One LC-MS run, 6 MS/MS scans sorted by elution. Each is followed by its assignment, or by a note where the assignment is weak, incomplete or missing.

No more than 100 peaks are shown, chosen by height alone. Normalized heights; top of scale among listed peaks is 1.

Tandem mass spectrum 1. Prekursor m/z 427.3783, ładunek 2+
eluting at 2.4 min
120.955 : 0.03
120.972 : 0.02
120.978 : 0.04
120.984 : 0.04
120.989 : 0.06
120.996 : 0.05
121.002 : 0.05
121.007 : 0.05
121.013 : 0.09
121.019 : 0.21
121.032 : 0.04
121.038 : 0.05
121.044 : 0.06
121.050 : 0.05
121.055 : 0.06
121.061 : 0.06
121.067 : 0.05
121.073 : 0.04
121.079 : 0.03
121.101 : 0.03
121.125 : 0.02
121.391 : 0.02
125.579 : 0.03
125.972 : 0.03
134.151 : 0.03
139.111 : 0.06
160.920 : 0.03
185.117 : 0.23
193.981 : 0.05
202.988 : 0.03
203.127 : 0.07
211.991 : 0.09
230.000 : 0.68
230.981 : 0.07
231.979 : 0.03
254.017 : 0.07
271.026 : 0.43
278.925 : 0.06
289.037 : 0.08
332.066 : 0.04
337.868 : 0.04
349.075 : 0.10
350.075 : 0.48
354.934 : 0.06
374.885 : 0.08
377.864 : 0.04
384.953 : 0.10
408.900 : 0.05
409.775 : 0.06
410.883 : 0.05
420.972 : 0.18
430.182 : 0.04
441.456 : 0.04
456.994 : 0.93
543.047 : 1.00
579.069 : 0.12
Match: no reliable match
Observed mass: 852.742 Da

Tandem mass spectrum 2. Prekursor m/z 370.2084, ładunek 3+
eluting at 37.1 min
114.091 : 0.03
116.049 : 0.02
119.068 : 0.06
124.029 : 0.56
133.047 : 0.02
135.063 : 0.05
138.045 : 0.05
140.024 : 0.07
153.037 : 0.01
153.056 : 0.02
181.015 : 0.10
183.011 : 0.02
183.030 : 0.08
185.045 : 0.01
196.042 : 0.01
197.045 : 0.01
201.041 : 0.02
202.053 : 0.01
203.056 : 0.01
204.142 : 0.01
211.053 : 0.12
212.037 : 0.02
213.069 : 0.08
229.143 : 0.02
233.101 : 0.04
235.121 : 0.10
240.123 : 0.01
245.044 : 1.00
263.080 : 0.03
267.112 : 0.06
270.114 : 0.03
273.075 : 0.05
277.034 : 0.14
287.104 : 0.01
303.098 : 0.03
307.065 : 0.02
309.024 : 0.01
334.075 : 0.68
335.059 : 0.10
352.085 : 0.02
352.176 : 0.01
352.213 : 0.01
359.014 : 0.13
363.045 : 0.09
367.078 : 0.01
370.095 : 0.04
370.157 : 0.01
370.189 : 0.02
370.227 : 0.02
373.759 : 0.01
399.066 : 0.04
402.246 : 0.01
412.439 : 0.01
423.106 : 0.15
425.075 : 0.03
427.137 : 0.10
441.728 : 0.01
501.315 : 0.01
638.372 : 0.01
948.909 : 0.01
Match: ILDEHVQRV
Conf.: 30%
Observed mass: 1107.603 Da
Peaks accounted for:
  402.25 y3
  501.32 y4
  638.37 y5
  441.73 y7^2

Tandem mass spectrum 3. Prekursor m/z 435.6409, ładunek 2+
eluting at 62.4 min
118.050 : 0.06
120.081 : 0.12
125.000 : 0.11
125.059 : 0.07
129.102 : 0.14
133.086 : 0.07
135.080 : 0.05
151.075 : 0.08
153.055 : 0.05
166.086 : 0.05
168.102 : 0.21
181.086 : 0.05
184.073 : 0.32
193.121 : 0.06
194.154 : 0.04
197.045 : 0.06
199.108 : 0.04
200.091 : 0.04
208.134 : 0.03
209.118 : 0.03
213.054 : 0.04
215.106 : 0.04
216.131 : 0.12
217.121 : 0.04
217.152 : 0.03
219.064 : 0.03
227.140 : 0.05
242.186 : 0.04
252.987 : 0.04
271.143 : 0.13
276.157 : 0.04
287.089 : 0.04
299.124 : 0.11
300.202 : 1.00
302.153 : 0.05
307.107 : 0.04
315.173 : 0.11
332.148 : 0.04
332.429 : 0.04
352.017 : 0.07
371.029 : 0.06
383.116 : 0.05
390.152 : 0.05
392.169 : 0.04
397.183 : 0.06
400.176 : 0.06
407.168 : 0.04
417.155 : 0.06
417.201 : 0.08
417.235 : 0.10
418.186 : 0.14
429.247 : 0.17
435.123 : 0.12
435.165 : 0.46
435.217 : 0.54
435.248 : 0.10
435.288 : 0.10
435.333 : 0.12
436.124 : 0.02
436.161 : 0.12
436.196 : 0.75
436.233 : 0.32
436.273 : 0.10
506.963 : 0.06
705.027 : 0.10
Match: no reliable match
Observed mass: 869.267 Da

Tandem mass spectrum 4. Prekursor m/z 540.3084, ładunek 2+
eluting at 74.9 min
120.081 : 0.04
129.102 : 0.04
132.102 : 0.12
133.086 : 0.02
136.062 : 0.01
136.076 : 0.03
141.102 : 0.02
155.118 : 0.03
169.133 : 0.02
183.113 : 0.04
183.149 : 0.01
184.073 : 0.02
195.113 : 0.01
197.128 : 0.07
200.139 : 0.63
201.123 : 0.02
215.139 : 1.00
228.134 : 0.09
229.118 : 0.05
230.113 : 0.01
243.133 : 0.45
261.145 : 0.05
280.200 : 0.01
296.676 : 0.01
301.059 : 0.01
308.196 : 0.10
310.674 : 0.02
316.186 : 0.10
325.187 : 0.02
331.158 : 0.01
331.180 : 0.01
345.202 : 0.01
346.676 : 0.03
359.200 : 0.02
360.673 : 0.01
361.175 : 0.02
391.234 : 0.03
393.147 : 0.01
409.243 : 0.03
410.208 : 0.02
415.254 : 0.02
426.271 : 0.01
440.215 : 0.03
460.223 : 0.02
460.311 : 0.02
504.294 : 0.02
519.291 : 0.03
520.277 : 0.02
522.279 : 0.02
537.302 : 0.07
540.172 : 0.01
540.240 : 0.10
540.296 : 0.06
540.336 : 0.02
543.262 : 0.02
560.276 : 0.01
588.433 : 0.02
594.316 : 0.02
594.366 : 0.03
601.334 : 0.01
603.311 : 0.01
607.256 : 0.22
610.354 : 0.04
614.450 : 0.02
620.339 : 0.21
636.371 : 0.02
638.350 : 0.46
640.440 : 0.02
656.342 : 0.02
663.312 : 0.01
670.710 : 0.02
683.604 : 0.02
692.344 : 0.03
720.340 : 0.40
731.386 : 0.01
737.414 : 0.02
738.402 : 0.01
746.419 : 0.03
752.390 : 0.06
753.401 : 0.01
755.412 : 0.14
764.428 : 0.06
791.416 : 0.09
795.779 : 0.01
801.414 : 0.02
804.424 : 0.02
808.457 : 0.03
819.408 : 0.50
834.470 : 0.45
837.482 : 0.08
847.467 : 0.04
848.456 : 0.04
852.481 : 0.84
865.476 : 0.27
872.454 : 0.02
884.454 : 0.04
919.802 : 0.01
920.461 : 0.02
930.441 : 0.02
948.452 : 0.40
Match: NIPPLTQTPV
Conf.: 90%
Modified residues: none
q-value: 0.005
From protein: Beta-casein (CSN2, P02666)
Observed mass: 1078.602 Da
Stretches of unproven order: N1-I2, P4-T6, P9-V10
Peaks accounted for:
  215.14 y2
  316.19 y3
  852.48 y8
  228.13 b2
  325.19 b3
  636.37 b6
  764.43 b7
  865.48 b8
  197.13 y2-H2O
  737.41 y7-H2O
  738.40 y7-NH3
  834.47 y8-H2O
  746.42 b7-H2O
  847.47 b8-H2O
  848.46 b8-NH3
  200.14 a2
  837.48 a8
  195.11 int PP
  230.11 int TQ
  308.20 int IPP
  331.16 int TQT
  409.24 int PPLT
  537.30 int PPLTQ
  638.35 int PPLTQT

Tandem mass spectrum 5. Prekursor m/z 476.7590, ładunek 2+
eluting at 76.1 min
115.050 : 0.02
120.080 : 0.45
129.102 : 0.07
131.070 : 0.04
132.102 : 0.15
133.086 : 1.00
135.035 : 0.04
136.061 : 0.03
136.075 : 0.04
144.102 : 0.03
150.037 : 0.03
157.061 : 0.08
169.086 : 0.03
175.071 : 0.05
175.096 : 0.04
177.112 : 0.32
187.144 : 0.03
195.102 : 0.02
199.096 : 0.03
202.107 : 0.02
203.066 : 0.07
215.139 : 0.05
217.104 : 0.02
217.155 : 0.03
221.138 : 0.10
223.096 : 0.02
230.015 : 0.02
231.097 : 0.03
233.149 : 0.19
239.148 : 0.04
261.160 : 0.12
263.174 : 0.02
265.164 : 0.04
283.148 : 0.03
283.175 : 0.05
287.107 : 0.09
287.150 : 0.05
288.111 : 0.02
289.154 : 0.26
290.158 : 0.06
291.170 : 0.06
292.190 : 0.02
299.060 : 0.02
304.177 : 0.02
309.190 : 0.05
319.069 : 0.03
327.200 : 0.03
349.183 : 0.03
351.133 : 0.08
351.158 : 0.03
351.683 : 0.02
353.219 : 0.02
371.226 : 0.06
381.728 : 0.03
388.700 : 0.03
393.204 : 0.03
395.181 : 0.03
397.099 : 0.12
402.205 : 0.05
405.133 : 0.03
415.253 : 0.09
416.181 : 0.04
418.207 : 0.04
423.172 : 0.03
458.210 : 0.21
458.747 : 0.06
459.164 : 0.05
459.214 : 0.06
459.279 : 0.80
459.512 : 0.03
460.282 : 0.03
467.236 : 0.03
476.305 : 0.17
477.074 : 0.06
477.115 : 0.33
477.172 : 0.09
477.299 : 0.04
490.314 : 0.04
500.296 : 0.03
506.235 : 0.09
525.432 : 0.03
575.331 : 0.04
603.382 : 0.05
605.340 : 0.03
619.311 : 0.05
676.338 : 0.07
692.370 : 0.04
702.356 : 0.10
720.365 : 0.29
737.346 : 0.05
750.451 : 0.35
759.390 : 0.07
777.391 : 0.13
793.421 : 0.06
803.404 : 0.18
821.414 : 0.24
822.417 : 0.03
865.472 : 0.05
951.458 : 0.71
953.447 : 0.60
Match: SDFRITTL
Conf.: 99%
Modified residues: none
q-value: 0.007
From protein: WD repeat-containing protein 25 (WDR25, Q64LD2)
Observed mass: 951.503 Da
Stretches of unproven order: I5-T6
Peaks accounted for:
  132.10 y1
  233.15 y2
  603.38 y5
  750.45 y6
  865.47 y7
  203.07 b2
  506.24 b4
  720.37 b6
  821.41 b7
  215.14 y2-H2O
  702.36 b6-H2O
  351.68 b6-H2O^2
  803.40 b7-H2O
  402.21 b7-H2O^2
  175.07 a2
  692.37 a6
  793.42 a7
  120.08 immonium F
  822.42 b7 M+1

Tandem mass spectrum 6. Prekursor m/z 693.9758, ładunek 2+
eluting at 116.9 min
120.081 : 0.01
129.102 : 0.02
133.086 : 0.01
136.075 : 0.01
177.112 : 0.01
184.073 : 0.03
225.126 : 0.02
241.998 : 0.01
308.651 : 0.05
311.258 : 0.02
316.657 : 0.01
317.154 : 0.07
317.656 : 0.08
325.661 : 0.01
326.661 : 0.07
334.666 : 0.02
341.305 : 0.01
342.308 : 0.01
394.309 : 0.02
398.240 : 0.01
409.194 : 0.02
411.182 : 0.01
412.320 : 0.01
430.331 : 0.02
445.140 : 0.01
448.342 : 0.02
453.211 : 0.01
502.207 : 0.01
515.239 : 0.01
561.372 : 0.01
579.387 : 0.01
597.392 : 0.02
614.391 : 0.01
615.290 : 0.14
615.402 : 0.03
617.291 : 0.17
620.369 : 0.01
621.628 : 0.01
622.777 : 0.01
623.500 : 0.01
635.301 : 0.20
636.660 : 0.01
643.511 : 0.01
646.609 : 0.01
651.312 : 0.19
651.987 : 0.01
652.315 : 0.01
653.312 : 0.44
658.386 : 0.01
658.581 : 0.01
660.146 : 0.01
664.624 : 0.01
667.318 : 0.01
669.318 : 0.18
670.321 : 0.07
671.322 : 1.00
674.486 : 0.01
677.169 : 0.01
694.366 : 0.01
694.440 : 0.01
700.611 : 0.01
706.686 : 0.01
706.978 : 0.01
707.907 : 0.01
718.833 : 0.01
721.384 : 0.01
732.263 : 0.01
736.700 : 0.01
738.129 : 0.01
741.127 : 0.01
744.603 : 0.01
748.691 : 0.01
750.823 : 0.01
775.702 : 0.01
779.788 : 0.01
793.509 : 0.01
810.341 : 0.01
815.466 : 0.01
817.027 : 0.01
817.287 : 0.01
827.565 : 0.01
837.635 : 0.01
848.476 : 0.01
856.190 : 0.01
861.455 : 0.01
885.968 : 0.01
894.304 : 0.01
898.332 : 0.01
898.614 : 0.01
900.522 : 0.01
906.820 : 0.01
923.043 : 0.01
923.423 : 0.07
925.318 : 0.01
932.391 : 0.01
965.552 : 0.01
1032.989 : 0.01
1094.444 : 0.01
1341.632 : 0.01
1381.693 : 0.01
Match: no reliable match
Observed mass: 1385.937 Da

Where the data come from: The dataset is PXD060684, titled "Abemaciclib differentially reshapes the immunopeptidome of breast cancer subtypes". The sample was obtained from Homo sapiens. Was there a digestion step? No, the peptides were measured without protease treatment. The data come from LTQ FT.